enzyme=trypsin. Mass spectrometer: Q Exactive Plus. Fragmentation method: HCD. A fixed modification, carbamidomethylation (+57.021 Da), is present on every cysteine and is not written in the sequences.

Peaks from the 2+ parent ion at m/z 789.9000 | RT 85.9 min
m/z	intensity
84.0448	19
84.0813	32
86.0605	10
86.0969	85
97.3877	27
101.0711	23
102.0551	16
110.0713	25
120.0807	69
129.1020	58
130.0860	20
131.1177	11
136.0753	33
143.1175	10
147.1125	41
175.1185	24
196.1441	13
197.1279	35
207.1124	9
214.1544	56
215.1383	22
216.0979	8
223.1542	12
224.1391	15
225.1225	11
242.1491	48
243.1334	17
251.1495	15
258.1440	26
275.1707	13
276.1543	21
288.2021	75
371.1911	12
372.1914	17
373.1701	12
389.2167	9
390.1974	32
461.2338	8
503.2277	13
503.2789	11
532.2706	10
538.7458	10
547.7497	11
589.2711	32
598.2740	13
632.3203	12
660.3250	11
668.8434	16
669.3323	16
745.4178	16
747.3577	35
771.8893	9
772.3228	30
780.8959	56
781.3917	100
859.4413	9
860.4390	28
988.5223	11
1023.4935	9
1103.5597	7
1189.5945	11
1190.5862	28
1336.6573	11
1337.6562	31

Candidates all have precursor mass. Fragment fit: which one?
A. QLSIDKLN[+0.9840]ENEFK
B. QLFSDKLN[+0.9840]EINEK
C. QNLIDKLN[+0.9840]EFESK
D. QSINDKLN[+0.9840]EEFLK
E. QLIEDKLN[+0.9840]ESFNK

QLFSDKLN[+0.9840]EINEK (B). The matched b and y ions number 4 for A, 15 for B, 2 for C, 2 for D and 4 for E.

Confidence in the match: high, 99%
Peak identities:
y1+	147.1125
y2+	276.1543
y3+	390.1974
y4+	503.2789
y5+	632.3203
y6+	747.3577
y7+	860.4390
y8+	988.5223
y9+	1103.5597
y10+	1190.5862
y11+	1337.6562
y11++	669.3323
b2+	242.1491
b3+	389.2167
b10+	1189.5945
y1-H2O+	129.1020
y1-NH3+	130.0860
y2-H2O+	258.1440
y3-NH3+	373.1701
y11-H2O++	660.3250
b2-H2O+	224.1391
b2-NH3+	225.1225
b3-NH3+	372.1914
a1+	101.0711
a2+	214.1544
p-H2O++	780.8959
p-NH3++	781.3917
internal-EI-CO	215.1383
internal-EI	243.1334
imm(E-H2O)	84.0448
imm(K-NH3)	84.0813
imm(L/I)	86.0969
imm(E)	102.0551
imm(F)	120.0807